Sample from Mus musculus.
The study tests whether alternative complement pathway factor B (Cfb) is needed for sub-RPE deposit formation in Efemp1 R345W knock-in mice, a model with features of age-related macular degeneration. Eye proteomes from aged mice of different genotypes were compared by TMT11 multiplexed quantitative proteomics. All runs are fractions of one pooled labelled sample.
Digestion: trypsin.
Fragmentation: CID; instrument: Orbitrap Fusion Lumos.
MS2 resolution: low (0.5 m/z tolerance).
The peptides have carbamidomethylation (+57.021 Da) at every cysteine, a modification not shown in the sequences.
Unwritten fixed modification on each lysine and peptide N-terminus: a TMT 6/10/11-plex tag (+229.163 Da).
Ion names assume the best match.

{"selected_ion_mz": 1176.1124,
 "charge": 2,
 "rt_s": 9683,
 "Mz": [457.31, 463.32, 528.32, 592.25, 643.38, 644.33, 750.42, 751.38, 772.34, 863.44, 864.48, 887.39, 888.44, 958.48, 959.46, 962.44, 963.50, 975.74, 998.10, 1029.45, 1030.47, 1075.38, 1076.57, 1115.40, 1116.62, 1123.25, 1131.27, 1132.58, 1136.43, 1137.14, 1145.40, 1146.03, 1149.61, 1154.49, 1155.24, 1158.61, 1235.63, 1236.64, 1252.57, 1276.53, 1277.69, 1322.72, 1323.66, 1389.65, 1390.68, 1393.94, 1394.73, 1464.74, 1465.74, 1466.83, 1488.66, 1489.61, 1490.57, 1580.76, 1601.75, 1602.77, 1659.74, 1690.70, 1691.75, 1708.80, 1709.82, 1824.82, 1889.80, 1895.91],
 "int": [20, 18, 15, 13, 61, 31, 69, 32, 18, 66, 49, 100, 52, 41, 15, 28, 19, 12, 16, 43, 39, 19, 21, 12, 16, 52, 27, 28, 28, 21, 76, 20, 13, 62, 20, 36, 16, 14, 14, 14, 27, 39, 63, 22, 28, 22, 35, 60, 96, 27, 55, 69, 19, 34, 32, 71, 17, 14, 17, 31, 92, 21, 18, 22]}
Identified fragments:
- b6, 887.39
- y5, 750.42
- y6, 863.44
- b4, 643.38
- y12, 1464.74
- b12, 1488.66
- b6 isotope, 888.44
- b8, 1029.45
- b7, 958.48
- y10, 1322.72
- y5 isotope, 751.38
- b13, 1601.75
- b4 isotope, 644.33
- y14, 1708.80
- y7, 962.44
- b11, 1389.65
- b2, 457.31
- y7 isotope, 963.50
- y2, 463.32
- b5, 772.34
- y14-NH3, 1691.75
- y9, 1235.63
- b9, 1116.62
- b7 isotope, 959.46
- b3, 528.32
- y9 isotope, 1236.64
- b10, 1276.53
- y3, 592.25
Putative peptide: NLADEDAASCLVLGTESK
ID confidence: 0.99
Calculated mass: 2350.2092 Da; Precursor error: +0.5 ppm; Share of listed intensity explained: 44%; Cleavages seen: 14 of 17; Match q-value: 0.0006; Protein match: BBSome complex member BBS1 (Bbs1, Q3V3N7); Organism: Mus musculus; Precursor neutral mass: 2350.210 Da